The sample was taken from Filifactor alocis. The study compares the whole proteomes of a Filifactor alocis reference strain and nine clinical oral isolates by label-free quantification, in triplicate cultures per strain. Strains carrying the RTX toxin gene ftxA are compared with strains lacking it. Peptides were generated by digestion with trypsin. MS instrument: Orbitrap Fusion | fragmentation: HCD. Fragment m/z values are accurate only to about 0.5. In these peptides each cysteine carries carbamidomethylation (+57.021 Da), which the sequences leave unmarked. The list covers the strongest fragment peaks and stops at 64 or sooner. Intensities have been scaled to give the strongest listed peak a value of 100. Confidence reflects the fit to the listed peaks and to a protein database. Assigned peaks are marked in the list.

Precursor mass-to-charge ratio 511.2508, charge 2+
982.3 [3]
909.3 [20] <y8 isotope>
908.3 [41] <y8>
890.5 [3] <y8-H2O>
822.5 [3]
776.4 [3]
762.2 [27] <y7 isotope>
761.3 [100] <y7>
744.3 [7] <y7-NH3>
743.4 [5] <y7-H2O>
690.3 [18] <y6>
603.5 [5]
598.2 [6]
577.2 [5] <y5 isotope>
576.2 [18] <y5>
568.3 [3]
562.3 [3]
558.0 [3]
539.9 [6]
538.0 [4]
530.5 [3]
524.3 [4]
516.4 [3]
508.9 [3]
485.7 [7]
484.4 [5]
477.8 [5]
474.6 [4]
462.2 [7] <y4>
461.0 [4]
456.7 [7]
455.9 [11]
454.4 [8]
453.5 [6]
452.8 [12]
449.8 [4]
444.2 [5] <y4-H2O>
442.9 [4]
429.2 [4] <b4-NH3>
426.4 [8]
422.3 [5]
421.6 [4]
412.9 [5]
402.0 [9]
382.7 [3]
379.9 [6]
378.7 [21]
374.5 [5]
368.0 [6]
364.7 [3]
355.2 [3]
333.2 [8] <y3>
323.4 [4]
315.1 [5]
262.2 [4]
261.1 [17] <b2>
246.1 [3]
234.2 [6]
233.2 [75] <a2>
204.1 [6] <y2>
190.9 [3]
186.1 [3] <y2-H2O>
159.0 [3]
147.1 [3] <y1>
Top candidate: IFANNEEGK
Reliability: near certain, 99%
Mods: none; Error: -0.6 ppm; Protein match: Uncharacterized protein (HMPREF0389_00946, D6GQH1); Species: Filifactor alocis; Residues whose order the peaks leave open: none